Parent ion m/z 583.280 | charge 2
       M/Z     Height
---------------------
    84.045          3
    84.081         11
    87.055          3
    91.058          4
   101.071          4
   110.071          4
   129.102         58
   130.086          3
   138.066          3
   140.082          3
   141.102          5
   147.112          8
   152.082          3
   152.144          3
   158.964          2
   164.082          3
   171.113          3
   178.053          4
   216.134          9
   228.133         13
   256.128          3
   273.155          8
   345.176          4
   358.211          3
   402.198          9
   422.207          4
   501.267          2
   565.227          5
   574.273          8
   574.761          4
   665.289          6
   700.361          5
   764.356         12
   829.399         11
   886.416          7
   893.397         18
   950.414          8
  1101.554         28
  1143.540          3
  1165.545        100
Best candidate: (+57.02)-SKEVQDM(+15.99)QK 60%; else SK(+57.02)EVQDM(+15.99)QK 10%; else other 30%
The site of the modification is ambiguous.
Ion assignments (best match): imm E-H2O = 84.045; imm K-NH3 = 84.081; imm Q = 101.071; y1-H2O+ = 129.102; y1-NH3+ = 130.086; y1+ = 147.112; b2-NH3+ = 256.128; b2+ = 273.155; b3+ = 402.198; y3+ = 422.207; b4+ = 501.267; precursor-H2O++ = 574.273; precursor-NH3++ = 574.761; y5+ = 665.289; y6-CH4SO+ = 700.361; y6+ = 764.356; y7-CH4SO+ = 829.399; y7+ = 893.397; precursor+ = 1165.545

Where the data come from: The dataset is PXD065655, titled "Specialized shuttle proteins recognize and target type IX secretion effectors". organism=Flavobacterium johnsoniae. Sample details: strain: CJ1827 (streptomycin-resistant derivative of ATCC 17061); material: cell lysate; medium: Casitone Yeast Extract (CYE); extract: anti-GFP co-immunoprecipitation after DSSO cross-linking. The proteins were cleaved with trypsin. Data were collected on Q Exactive Plus. Charge deconvolution was applied to those fragments whose charge was readable.